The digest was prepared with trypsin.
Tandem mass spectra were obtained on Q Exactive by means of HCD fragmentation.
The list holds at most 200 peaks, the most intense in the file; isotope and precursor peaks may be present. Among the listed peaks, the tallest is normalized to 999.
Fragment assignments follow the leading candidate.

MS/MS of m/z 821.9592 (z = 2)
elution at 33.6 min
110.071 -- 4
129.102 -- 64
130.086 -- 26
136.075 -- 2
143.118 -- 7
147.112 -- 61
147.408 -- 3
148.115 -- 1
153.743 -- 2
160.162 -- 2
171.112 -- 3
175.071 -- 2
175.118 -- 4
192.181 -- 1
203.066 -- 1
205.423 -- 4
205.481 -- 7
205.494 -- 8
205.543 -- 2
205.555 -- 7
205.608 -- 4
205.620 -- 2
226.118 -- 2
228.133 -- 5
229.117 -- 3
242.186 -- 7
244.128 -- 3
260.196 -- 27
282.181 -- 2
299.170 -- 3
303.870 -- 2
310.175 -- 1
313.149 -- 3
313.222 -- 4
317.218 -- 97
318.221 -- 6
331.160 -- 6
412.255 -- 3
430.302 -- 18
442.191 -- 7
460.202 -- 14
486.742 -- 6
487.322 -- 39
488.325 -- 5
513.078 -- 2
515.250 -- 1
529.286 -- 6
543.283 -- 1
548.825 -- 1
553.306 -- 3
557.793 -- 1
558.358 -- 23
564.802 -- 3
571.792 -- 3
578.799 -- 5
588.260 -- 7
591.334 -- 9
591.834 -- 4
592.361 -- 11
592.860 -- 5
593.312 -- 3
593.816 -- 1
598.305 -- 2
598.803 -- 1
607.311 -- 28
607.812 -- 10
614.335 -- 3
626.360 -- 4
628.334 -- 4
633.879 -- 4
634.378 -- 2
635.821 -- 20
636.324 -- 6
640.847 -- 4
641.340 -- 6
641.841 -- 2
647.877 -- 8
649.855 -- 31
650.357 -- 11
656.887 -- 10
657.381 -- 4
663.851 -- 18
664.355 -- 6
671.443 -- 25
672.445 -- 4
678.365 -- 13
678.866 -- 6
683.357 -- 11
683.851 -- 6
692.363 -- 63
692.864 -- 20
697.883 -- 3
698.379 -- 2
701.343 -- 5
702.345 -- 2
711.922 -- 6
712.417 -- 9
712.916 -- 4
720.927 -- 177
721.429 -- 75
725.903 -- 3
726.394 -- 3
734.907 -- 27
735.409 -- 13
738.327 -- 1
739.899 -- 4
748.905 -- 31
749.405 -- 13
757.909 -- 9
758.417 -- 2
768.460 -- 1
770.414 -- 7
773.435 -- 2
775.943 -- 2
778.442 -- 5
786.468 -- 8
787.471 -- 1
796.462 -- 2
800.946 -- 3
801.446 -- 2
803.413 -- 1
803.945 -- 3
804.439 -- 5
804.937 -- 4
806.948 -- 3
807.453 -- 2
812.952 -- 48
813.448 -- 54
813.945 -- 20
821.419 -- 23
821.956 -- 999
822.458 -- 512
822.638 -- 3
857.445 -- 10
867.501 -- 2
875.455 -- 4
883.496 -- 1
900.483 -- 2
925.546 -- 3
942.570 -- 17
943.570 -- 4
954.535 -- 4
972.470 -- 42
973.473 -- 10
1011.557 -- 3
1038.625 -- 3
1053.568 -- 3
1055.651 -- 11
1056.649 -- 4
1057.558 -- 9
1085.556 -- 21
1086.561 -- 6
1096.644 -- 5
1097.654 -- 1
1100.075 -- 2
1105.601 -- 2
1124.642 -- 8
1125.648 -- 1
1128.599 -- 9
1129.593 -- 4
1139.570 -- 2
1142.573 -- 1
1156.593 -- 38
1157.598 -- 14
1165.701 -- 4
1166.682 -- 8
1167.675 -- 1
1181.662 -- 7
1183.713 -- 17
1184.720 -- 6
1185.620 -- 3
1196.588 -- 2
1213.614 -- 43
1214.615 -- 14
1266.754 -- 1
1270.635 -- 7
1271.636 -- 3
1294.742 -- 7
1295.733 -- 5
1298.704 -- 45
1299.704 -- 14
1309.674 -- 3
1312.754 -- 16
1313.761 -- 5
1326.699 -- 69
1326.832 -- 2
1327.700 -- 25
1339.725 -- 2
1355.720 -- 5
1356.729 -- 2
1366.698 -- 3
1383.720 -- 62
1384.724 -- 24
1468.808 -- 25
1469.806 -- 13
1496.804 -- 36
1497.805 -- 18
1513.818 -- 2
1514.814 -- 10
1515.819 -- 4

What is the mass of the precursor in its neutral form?
1641.904 Da, from (m/z − 1.00728) × 2.

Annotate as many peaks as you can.
147.112 (y1 +K); 260.196 (y2 +L); 317.218 (y3 +G); 430.302 (y4 +I); 487.322 (y5 +G); 558.358 (y6 +A); 671.443 (y7 +I); 786.468 (y8 +D); 942.570 (y9 +R); 1055.651 (y10 +L); 1183.713 (y11 +Q); 592.361 (y11 2+); 1312.754 (y12 +E); 656.887 (y12 2+); 720.927 (y13 2+ +K); 778.442 (y14 2+ +D); 203.066 (b2 +SD); 331.160 (b3 +K); 460.202 (b4 +E); 588.260 (b5 +Q); 701.343 (b6 +L); 857.445 (b7 +R); 972.470 (b8 +D); 486.742 (b8 2+); 1085.556 (b9 +I); 543.283 (b9 2+); 1156.593 (b10 +A); 578.799 (b10 2+); 1213.614 (b11 +G); 607.311 (b11 2+); 1326.699 (b12 +I); 663.851 (b12 2+); 1383.720 (b13 +G); 692.363 (b13 2+); 1496.804 (b14 +L); 748.905 (b14 2+); 129.102 (y1-H2O); 130.086 (y1-NH3); 242.186 (y2-H2O); 768.460 (y8-H2O); 925.546 (y9-NH3); 1038.625 (y10-NH3); 1165.701 (y11-H2O); 1166.682 (y11-NH3); 1294.742 (y12-H2O); 647.877 (y12-H2O 2+); 711.922 (y13-H2O 2+); 712.417 (y13-NH3 2+); 313.149 (b3-H2O); 442.191 (b4-H2O); 1139.570 (b10-NH3); 1196.588 (b11-NH3); 598.305 (b11-H2O 2+); 1309.674 (b12-NH3); 1366.698 (b13-NH3); 683.357 (b13-H2O 2+); 683.851 (b13-NH3 2+); 739.899 (b14-H2O 2+); 175.071 (a2); 1057.558 (a9); 1128.599 (a10); 1185.620 (a11); 1298.704 (a12); 1355.720 (a13); 1468.808 (a14); 812.952 (prec-H2O 2+); 813.448 (prec-NH3 2+); 821.956 (prec 2+); 143.118 (int GI-CO); 171.112 (int GI); 228.133 (int GIG); 229.117 (int DI); 244.128 (int DK); 299.170 (int AGIG); 148.115 (y1 isotope); 318.221 (y3 isotope); 488.325 (y5 isotope); 592.860 (y11 2+ isotope); 598.803 (b11-H2O 2+ isotope); 607.812 (b11 2+ isotope); 664.355 (b12 2+ isotope); 672.445 (y7 isotope); 692.864 (b13 2+ isotope); 702.345 (b6 isotope); 712.916 (y13-NH3 2+ isotope); 721.429 (y13 2+ isotope); 749.405 (b14 2+ isotope); 787.471 (y8 isotope); 813.945 (prec-NH3 2+ isotope); 822.458 (prec 2+ isotope); 943.570 (y9 isotope); 973.473 (b8 isotope); 1056.649 (y10 isotope); 1086.561 (b9 isotope); 1129.593 (a10 isotope); 1157.598 (b10 isotope); 1167.675 (y11-NH3 isotope); 1184.720 (y11 isotope); 1214.615 (b11 isotope); 1299.704 (a12 isotope); 1313.761 (y12 isotope); 1327.700 (b12 isotope); 1356.729 (a13 isotope); 1384.724 (b13 isotope); 1469.806 (a14 isotope); 1497.805 (b14 isotope)

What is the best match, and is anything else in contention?
SDKEQLRDIAGIGLK (confidence 99%)

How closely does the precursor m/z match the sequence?
The error is -0.7 ppm, given a calculated m/z of 821.9598.

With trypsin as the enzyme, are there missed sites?
Cleavage was missed after K3 and R7, for a total of 2.

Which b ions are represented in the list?
b2, b3, b4, b5, b6, b7, b8, b9, b10, b11, b12, b13 and b14.